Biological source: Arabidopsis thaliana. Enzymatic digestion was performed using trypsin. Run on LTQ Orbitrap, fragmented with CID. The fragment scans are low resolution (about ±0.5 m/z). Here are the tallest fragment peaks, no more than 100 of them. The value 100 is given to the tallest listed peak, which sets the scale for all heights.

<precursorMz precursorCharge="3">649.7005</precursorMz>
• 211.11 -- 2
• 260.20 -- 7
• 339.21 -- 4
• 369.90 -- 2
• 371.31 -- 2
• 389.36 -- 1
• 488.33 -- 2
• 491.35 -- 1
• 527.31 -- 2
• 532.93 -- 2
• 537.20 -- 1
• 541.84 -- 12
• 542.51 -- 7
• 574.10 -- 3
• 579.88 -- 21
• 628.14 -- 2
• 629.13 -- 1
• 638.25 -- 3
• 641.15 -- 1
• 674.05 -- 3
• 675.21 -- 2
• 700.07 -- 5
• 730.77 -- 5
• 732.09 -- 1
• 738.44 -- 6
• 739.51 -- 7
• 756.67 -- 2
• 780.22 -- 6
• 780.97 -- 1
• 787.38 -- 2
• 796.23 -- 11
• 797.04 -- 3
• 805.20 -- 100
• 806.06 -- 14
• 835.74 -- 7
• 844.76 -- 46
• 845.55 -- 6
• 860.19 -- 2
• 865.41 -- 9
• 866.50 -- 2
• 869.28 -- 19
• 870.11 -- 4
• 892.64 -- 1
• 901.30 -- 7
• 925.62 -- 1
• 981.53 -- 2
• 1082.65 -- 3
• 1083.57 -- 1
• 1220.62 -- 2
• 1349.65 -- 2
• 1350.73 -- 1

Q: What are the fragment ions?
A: 805.20 [y16^2] | 844.76 [b17^2] | 579.88 [y17^3] | 869.28 [y17^2] | 541.84 [y10^2] | 796.23 [y16-H2O^2 or y16-NH3^2] | 865.41 [b9] | 260.20 [y2] | 738.44 [y6] | 700.07 [y14^2] | 339.21 [b3] | 1082.65 [y10] | 674.05 [b14^2] | 981.53 [y9] | 866.50 [b9 M+1] | 488.33 [y4] | 211.11 [b2] | 756.67 [y15^2] | 369.90 [y6^2] | 1083.57 [y10 M+1]

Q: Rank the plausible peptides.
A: PIKPLGSGDTGSVHLVELK
Match probability: 99%

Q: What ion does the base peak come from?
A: mz=805.20; ion=y16^2; description=the last 16 residues (PLGSGDTGSVHLVELK), charge 2+

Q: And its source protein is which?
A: Phototropin-2 (PHOT2, P93025), residues 579 to 597; number of other genes with the same peptide: 1.